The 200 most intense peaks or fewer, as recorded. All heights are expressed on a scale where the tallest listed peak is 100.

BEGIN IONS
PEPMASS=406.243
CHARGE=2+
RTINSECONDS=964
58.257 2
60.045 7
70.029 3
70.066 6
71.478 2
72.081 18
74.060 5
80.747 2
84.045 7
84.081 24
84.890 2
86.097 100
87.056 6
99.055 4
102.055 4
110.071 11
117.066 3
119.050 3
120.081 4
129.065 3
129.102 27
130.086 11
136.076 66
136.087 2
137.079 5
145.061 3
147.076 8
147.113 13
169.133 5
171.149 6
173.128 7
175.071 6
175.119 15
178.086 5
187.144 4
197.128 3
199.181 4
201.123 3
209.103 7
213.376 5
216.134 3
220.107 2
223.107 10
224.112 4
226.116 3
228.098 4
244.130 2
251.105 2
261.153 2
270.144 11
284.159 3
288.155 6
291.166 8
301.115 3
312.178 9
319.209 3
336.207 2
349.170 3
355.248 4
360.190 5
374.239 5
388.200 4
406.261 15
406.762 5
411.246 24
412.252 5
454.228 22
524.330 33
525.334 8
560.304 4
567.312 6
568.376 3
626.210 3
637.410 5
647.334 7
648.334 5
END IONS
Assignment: SSILVHR (0.99)
Modified residues: none; Calculated monoisotopic mass: 810.4712 Da; Matched intensity: 42%; Bonds covered: 5 of 6
Peaks accounted for:
86.097 imm(L/I)
524.330 y4
411.246 y3
72.081 imm(V)
175.119 y1
110.071 imm(H)
270.144 b3-H2O
312.178 y2
147.076 a2
525.334 y4 isotope
60.045 a1
173.128 int. SI-CO
175.071 b2
288.155 b3
637.410 y5
412.252 y3 isotope
201.123 int. SI
319.209 y5^2+

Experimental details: Species: Maribacter sp. MAR_2009_72. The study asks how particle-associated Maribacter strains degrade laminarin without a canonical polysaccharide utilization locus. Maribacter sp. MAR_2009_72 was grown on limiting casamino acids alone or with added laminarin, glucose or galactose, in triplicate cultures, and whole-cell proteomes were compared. Experimental condition: strain: MAR_2009_72 (DSM 29384); material: cells; medium: HaHa_100V with 0.3 g/L casamino acids; treatment: galactose; dose: 2 g/L; time: harvest at OD600 0.25. The proteins had been digested by trypsin. Mass spectrometer Q Exactive HF, fragmentation HCD.